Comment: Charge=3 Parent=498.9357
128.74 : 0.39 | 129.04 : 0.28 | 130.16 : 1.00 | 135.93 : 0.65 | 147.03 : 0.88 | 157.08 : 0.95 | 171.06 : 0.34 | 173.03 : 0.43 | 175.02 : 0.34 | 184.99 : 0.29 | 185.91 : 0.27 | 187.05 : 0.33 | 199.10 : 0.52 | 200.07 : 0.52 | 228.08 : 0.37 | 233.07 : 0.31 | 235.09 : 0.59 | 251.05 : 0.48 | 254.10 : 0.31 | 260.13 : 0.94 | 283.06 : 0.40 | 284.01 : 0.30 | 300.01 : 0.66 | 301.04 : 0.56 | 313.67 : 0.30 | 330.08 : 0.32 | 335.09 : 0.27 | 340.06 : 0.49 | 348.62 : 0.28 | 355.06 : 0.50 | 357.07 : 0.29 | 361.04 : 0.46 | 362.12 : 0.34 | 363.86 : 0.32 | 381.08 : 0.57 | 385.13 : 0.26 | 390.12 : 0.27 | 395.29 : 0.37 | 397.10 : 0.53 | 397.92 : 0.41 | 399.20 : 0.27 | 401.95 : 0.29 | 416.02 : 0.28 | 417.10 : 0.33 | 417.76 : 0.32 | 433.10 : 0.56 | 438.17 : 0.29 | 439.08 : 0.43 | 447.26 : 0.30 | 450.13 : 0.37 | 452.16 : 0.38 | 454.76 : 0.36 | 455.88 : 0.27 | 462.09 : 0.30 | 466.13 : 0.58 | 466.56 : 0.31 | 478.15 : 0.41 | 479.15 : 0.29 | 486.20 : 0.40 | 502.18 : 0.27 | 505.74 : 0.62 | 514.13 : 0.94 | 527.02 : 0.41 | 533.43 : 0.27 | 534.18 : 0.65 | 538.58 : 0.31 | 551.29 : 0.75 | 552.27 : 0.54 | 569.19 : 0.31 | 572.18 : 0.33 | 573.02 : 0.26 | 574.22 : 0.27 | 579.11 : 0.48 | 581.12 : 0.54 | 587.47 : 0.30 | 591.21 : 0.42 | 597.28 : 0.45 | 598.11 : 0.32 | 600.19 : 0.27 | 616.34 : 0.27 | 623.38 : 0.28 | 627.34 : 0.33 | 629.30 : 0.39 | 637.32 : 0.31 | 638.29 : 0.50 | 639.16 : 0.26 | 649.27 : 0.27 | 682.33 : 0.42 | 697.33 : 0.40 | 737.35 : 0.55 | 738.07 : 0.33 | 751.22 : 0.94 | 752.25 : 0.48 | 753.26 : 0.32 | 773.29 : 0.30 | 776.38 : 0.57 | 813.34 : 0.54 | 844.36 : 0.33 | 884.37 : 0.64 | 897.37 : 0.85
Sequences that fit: {"DGQAILSQHIGDLK": "95%"}
Modifications: none
Formula: C64H107N19O22
Precursor error: +1.0 ppm
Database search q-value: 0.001
From protein: Carbamoyltransferase (Tery_0792, Q117W3)
Observed mass: 1493.785 Da
Order not shown by the fragments: D1-G2, Q3-I5, S7-Q8, H9-D12
Marked peaks:
129.04 y1-18
147.03 y1
173.03 b2
260.13 y2
357.07 y3-18
505.74 y9^2+
682.33 y6
813.34 b8
897.37 y8

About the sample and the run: Biological source: Trichodesmium erythraeum IMS101. The protease here was trypsin. What were the spectra measured on? Orbitrap Fusion. MS2 resolution: low (0.5 m/z tolerance).